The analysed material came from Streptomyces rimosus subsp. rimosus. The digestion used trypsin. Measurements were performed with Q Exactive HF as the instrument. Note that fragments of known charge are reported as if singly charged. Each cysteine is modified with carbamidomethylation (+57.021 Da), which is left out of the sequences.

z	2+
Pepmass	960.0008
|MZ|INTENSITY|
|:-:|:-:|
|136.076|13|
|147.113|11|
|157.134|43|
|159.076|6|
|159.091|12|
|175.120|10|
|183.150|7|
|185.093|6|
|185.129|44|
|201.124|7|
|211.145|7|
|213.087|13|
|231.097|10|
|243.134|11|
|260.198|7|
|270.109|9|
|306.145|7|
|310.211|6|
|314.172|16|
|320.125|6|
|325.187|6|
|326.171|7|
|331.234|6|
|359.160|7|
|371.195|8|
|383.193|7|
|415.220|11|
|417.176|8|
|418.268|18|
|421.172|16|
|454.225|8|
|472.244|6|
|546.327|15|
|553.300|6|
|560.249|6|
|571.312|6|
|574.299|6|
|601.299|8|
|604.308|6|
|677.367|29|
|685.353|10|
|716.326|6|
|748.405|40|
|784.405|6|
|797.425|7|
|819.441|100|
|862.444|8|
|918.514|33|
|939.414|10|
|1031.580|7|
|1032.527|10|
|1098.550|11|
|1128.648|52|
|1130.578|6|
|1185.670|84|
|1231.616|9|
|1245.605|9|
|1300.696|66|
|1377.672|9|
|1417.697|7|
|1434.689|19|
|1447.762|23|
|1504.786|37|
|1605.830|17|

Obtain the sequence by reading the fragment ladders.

The precursor ion (m/z 960.0008, charge 2+) has a neutral mass of 1917.987 Da.

Series: y; read from: C-terminus; start: water plus a proton (19.018):
y1 147.113: +128.095 = K
y2 260.198: +113.085 = L/I
y3 331.234: +71.036 = A
y4 418.268: +87.034 = S
y5 546.327: +128.059 = Q
y6 677.367: +131.040 = M
y7 748.405: +71.038 = A
y8 819.441: +71.036 = A
y9 918.514: +99.073 = V
y11 1128.648: +210.134 = a gap that may be L/I + P (this step gives no order)
y12 1185.670: +57.022 = G
y13 1300.696: +115.026 = D
y14 1447.762: +147.066 = F
y15 1504.786: +57.024 = G
y16 1605.830: +101.044 = T
Between the last y ion and the whole peptide (MH+): 313.16 = a gap that this step does not resolve

b ions in order from the N-terminus, measured from a proton (1.007):
b2 185.129: +184.122 = a gap that may be A + L/I (this step gives no order)
b3 314.172: +129.043 = E
b4 415.220: +101.048 = T
b5 472.244: +57.024 = G

Putting the steps together: [184.122]ETGFDG[210.134]VAAMQSALK. This is not a full sequence. L = Leu or Ile.

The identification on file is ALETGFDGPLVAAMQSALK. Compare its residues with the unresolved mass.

AL accounts for the 184.122 gap (calc. 184.121).
PL accounts for the 210.134 gap (calc. 210.137).
The peptide's calculated mass is 1917.987 Da.

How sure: 0.99
Explained peaks:
819.441,y8
1185.670,y12
1300.696,y13
1128.648,y11
185.129,b2
157.134,a2
748.405,y7
1504.786,y15
918.514,y9
677.367,y6
1447.762,y14
418.268,y4
1605.830,y16
314.172,b3
421.172,internal TGFD
546.327,y5
213.087,internal ET-H2O
243.134,internal LE
415.220,b4
147.113,y1
231.097,internal ET
270.109,internal DGP
417.176,internal FDGP
601.299,b6-H2O
260.198,y2
383.193,internal DGPL
211.145,internal PL
306.145,internal TGF
183.150,internal PL-CO
320.125,internal GFD
310.211,internal PLV
472.244,b5
716.326,b7-H2O
159.076,internal TG
331.234,y3